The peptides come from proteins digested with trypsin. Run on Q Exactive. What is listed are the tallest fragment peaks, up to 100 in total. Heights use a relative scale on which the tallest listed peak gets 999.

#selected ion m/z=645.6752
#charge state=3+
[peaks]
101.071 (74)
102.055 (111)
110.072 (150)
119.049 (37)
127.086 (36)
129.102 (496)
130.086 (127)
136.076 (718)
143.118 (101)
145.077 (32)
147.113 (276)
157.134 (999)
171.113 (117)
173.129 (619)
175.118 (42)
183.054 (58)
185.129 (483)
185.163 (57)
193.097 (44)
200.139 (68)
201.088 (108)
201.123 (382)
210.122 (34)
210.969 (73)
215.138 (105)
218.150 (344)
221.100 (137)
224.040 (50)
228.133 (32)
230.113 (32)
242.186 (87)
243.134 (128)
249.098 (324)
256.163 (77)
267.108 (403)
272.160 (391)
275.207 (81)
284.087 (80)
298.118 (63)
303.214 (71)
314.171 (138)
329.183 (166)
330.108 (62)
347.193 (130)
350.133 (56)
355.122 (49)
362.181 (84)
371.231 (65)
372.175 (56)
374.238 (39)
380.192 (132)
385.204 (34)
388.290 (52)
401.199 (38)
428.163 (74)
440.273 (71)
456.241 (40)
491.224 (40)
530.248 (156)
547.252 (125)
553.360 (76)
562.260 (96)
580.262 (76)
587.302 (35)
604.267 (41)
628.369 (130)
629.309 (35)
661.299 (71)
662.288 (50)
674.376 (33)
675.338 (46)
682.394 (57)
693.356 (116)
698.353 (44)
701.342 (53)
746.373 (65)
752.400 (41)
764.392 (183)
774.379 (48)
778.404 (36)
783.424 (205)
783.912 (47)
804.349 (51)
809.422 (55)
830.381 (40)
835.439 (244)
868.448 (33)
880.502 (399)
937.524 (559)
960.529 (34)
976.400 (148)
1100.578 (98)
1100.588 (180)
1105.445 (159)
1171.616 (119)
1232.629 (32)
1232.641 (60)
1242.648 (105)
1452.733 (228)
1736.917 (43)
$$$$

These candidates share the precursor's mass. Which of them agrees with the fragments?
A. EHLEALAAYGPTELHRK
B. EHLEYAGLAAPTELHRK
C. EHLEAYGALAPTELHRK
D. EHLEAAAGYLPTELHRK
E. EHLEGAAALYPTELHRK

A: EHLEALAAYGPTELHRK.

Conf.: high
Marked peaks: [(147.113, "y1 +K"), (303.214, "y2 +R"), (440.273, "y3 +H"), (553.360, "y4 +L"), (682.394, "y5 +E"), (880.502, "y7 +PT"), (937.524, "y8 +G"), (1100.588, "y9 +Y"), (1171.616, "y10 +A"), (1242.648, "y11 +A"), (778.404, "y14^2 +EAL"), (267.108, "b2 +EH"), (380.192, "b3 +L"), (580.262, "b5 +EA"), (693.356, "b6 +L"), (764.392, "b7 +A"), (835.439, "b8 +A"), (129.102, "y1-18"), (130.086, "y1-17"), (249.098, "b2-18"), (362.181, "b3-18"), (491.224, "b4-18"), (562.260, "b5-18"), (675.338, "b6-18"), (746.373, "b7-18"), (102.055, "a1"), (314.171, "internal-LEA"), (110.072, "imm. H"), (136.076, "imm. Y")]